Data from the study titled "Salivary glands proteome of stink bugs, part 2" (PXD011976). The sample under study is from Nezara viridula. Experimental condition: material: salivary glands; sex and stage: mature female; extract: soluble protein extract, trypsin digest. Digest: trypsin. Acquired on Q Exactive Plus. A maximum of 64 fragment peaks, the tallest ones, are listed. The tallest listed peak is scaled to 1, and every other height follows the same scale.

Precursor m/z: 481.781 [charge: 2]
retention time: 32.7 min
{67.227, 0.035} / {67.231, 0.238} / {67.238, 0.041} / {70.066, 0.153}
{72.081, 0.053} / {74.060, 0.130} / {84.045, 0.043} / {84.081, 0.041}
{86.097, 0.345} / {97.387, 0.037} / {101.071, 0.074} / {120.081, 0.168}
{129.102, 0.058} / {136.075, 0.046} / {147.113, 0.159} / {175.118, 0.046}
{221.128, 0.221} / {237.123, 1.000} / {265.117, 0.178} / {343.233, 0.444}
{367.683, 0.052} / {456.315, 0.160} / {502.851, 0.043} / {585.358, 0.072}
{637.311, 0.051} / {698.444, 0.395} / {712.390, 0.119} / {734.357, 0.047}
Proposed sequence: TYLEIPVK (prob. 0.99)
PTMs: none
Chemical formula: C46H75N9O13
Calculated monoisotopic mass: 961.5484 Da
Share of listed intensity explained: 74%
Cleavages seen: 5 of 7
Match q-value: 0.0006
From protein: TOG domain-containing protein (NEZAVI_LOCUS12259, A0A9P0HL07)
Observed mass: 961.547 Da
Order not fixed by the main ion series: T1-Y2, P6-V7
Fragment assignments:
{67.227, 0.035} <?> / {67.231, 0.238} <?> / {67.238, 0.041} <?> / {70.066, 0.153} <immonium P>
{72.081, 0.053} <immonium V> / {74.060, 0.130} <a1> / {84.045, 0.043} <immonium E-18> / {84.081, 0.041} <immonium K-17>
{86.097, 0.345} <immonium L/I> / {97.387, 0.037} <?> / {101.071, 0.074} <?> / {120.081, 0.168} <?>
{129.102, 0.058} <y1-18> / {136.075, 0.046} <immonium Y> / {147.113, 0.159} <y1> / {175.118, 0.046} <?>
{221.128, 0.221} <?> / {237.123, 1.000} <a2> / {265.117, 0.178} <b2> / {343.233, 0.444} <y3>
{367.683, 0.052} <?> / {456.315, 0.160} <y4> / {502.851, 0.043} <?> / {585.358, 0.072} <y5>
{637.311, 0.051} <?> / {698.444, 0.395} <y6> / {712.390, 0.119} <?> / {734.357, 0.047} <?>